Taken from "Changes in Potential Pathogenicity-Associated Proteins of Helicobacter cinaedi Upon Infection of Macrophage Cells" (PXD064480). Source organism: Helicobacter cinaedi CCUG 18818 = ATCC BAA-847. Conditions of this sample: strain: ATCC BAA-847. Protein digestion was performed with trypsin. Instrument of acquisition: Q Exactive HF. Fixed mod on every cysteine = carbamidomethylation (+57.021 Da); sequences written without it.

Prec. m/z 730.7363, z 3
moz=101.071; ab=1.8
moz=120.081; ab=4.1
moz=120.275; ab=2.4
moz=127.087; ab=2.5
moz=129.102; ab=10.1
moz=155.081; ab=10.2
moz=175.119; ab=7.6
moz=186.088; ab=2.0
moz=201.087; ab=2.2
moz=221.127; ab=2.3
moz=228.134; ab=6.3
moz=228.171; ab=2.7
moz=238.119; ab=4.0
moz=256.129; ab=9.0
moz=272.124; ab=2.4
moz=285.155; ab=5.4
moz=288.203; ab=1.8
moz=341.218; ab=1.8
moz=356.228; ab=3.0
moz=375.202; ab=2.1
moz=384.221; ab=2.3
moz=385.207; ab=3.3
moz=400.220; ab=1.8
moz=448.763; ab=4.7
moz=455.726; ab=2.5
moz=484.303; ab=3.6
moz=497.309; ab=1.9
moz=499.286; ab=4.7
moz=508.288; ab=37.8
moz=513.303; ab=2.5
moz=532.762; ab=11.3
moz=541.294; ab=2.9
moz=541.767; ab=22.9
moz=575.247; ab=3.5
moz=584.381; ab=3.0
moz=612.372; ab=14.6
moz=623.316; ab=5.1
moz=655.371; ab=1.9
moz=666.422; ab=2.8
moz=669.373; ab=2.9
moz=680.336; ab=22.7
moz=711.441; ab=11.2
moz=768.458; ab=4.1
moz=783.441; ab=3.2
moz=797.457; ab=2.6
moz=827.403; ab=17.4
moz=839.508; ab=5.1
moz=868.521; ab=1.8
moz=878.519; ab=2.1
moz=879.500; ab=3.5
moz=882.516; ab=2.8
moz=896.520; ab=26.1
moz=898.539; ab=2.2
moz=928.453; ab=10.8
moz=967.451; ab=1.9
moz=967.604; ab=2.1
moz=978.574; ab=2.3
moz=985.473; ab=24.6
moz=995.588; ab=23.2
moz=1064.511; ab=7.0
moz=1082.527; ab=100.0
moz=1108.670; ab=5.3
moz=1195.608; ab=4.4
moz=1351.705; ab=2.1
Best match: VKAEAIVQGVIPGTFGDGYIR
Assignment confidence: almost certain, 99%
Elemental formula: C100H160N26O29 | Monoisotopic mass: 2189.1845 Da | Share of listed intensity explained: 86% | Bonds covered: 16 of 20 | Source protein: CzcB-like barrel-sandwich hybrid domain-containing protein (HCBAA847_0629, A0AAI8QFR2) | Protein positions: 210-230 | Taxon: Helicobacter cinaedi | Neutral mass: 2189.187 Da | Order taken from the database: V1-K2, A3-A5, G18-Y19
Ions assigned: 101.071: imm(Q), 120.081: imm(F), 127.087: int. PG-CO, 155.081: int. PG, 175.119: y1, 186.088: int. QG, 201.087: int. AE, 228.134: int. VQ, 228.171: b2, 238.119: int. PGT-H2O, 256.129: int. PGT, 272.124: int. AEA, 285.155: int. VQG, 288.203: y2, 341.218: int. IVQ, 384.221: int. VQGV, 385.207: int. AEAI, 400.220: int. KAEA, 448.763: b9²⁺, 455.726: y8-H2O²⁺, 499.286: b5, 508.288: y4, 532.762: y10-H2O²⁺, 541.767: y10²⁺, 575.247: int. PGTFGD, 612.372: b6, 623.316: y5, 680.336: y6, 711.441: b7, 827.403: y7, 868.521: a9, 879.500: b9-NH3, 896.520: b9, 928.453: y8, 985.473: y9, 995.588: b10, 1064.511: y10-H2O, 1082.527: y10, 1108.670: b11, 1195.608: y11, 1351.705: y13